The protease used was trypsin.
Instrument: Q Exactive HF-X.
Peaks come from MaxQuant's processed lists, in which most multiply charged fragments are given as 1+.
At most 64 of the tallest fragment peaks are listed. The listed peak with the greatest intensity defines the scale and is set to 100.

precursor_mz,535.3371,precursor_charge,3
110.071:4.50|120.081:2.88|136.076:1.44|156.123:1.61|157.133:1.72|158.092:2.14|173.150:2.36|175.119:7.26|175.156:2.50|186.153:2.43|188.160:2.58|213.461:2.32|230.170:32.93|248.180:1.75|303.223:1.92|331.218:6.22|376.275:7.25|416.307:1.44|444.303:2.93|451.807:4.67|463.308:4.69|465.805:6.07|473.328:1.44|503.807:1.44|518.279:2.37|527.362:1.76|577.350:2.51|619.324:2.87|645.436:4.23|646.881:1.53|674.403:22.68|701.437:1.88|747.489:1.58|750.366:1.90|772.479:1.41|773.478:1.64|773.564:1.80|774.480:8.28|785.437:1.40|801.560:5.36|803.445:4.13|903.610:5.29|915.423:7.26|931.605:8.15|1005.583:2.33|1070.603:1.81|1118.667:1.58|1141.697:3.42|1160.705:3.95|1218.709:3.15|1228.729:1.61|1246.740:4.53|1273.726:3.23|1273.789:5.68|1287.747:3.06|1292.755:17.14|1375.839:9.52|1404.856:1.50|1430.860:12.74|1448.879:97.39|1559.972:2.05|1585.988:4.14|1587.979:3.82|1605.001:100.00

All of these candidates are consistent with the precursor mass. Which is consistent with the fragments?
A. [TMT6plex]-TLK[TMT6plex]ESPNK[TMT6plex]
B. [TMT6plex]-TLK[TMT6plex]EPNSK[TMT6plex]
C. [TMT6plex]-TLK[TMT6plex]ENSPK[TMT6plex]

Pick B, [TMT6plex]-TLK[TMT6plex]EPNSK[TMT6plex]. Count the b and y ions that match: 10 for A, 13 for B and 11 for C.

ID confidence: very high, 99%
Marked peaks:
  376.275 y1
  463.308 y2
  577.350 y3
  674.403 y4
  803.445 y5
  1160.705 y6
  1273.789 y7
  331.218 b1
  444.303 b2
  801.560 b3
  465.805 b4^2
  1141.697 b6
  1228.729 b7
  785.437 y5-18
  303.223 a1
  416.307 a2
  773.564 a3
  230.170 intact tag